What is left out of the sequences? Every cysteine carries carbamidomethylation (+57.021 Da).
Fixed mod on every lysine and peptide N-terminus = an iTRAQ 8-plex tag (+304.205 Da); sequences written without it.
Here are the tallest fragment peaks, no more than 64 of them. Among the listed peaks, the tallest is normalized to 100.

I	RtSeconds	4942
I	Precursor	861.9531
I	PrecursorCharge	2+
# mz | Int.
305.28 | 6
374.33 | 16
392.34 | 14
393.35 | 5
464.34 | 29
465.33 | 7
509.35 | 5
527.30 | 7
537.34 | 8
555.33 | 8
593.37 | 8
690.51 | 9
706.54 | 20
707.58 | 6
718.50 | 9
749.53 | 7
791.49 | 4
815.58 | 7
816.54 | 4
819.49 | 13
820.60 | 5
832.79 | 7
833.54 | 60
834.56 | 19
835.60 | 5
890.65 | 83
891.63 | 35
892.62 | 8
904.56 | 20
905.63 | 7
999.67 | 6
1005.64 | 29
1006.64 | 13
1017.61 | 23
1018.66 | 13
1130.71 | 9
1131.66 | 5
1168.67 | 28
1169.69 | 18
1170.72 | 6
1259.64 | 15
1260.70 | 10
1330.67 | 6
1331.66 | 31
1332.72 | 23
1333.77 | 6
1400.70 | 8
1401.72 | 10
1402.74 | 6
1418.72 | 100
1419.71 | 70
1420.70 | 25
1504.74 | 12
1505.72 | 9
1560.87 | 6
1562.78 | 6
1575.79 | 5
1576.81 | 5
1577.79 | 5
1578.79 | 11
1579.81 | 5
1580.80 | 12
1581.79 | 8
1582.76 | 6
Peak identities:
y3+ +AFR	393.35
y4+ +A	464.34
y5+ +E	593.37
y6+ +L	706.54
y7+ +I	819.49
y8+ +A	890.65
y9+ +D	1005.64
y10+ +Y	1168.67
y11+ +Y	1331.66
b1+ +S	392.34
b2+ +Y	555.33
b3+ +Y	718.50
b4+ +D	833.54
b5+ +A	904.56
b6+ +I	1017.61
b7+ +L	1130.71
b8+ +E	1259.64
b9+ +A	1330.67
b10+ +A	1401.72
y2-NH3+	305.28
b2-H2O+	537.34
b4-H2O+	815.58
b6-H2O+	999.67
a2+	527.30
a3+	690.51
y4+ 13C	465.33
y6+ 13C	707.58
b4-H2O+ 13C	816.54
y7+ 13C	820.60
b4+ 13C	834.56
y8+ 13C	891.63
b5+ 13C	905.63
y9+ 13C	1006.64
b6+ 13C	1018.66
b7+ 13C	1131.66
y10+ 13C	1169.69
b8+ 13C	1260.70
y11+ 13C	1332.72
b10+ 13C	1402.74
Proposed peptide: SYYDAILEAAFR - 0.99
Molecular formula: C73[13C]7H119N18[15N]O23 | Theoretical neutral mass: 1721.8931 Da | Error: -0.9 ppm | Share of listed intensity explained: 64% | Cleavages seen: 10 of 11 | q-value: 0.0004 | Neutral mass: 1721.892 Da | Residues the ladder does not order: F11-R12

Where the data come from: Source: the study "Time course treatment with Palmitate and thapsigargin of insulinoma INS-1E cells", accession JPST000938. The sample is from Rattus rattus. The sample: material: INS-1E insulinoma cells; strain: INS-1E. Proteolysis: trypsin. Precursors were fragmented using CID; instrument: LTQ Orbitrap Velos. Fragment m/z values are accurate only to about 0.5.